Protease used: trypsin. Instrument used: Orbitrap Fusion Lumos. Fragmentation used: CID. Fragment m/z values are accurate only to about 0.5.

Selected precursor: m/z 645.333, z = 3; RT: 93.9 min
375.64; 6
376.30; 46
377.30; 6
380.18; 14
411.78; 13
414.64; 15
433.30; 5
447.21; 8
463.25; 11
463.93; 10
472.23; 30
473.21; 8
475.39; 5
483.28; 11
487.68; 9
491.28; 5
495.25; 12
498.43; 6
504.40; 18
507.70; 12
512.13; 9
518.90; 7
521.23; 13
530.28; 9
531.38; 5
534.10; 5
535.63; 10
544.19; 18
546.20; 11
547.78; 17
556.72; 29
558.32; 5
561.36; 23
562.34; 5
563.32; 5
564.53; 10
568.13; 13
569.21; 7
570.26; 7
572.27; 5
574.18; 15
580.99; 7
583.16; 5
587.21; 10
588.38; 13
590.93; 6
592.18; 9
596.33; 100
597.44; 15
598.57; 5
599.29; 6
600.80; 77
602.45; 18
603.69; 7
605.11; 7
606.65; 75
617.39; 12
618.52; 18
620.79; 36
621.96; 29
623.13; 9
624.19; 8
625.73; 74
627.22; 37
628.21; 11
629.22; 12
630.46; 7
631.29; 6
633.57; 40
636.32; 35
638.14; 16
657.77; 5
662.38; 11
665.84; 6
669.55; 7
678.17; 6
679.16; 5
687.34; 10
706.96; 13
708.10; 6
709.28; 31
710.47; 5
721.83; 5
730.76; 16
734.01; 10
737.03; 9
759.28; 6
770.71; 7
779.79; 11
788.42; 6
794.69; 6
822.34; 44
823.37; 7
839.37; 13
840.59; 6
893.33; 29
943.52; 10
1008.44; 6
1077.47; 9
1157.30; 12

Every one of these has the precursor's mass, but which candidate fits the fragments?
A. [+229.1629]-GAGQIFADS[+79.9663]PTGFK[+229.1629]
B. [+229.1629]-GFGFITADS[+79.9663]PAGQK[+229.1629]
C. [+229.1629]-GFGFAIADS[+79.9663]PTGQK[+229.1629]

Option C: [+229.1629]-GFGFAIADS[+79.9663]PTGQK[+229.1629].

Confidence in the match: 0.99
Assigned peaks: y1 at 376.30 | b6 at 822.34 | b5 at 709.28 | y7-H3PO4++ at 472.23 | y8++ at 556.72 | b7 at 893.33 | y3 at 561.36 | y3-NH3 at 544.19 | b4 or b11-H3PO4++ at 638.14 | b13-H3PO4++ at 730.76 | y5++ at 380.18 | b9++ at 588.38 | y7++ at 521.23 | b12-H2O++ at 706.96 | y8-H3PO4++ at 507.70 | y4 at 662.38 | b13++ at 779.79 | a3 at 463.25 | b11++ at 687.34 | b9-H3PO4 at 1077.47 | b7++ at 447.21 | b6 M+1 at 823.37 | y5 at 759.28 | b8 at 1008.44 | y1 M+1 at 377.30 | b3 at 491.28 | y3 M+1 at 562.34 | b5 M+1 at 710.47